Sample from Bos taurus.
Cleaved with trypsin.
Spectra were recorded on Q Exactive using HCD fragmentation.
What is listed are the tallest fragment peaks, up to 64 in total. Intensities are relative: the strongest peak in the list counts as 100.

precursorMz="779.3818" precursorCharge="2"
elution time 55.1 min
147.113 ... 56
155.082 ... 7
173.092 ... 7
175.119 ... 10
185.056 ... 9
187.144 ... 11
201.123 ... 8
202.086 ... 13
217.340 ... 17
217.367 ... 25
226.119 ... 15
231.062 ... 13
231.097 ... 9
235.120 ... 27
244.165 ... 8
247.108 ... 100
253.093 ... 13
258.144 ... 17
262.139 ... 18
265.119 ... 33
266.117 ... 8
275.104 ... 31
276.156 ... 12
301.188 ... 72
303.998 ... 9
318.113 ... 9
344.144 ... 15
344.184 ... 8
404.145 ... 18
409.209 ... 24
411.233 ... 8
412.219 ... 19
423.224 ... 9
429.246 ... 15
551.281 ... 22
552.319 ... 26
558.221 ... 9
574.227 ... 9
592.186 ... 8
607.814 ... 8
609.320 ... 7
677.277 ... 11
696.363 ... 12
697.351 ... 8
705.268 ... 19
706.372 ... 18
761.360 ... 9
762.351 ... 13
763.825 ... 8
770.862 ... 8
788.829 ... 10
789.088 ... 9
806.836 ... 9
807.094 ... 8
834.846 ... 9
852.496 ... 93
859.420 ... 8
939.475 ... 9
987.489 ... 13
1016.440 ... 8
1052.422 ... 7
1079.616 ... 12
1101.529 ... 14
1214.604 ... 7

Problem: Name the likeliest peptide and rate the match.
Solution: DDILNGSHPVSFEK
Match confidence: 0.99

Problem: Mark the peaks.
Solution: 147.113 y_1, 276.156 y_2, 423.224 y_3, 609.320 y_5, 706.372 y_6, 987.489 y_9, 1101.529 y_10, 551.281 y_10++, 1214.604 y_11, 607.814 y_11++, 231.062 b_2, 344.144 b_3, 258.144 y_2-H2O, 770.862 precursor-NH3++

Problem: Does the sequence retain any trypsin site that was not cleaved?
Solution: Missed sites: 0.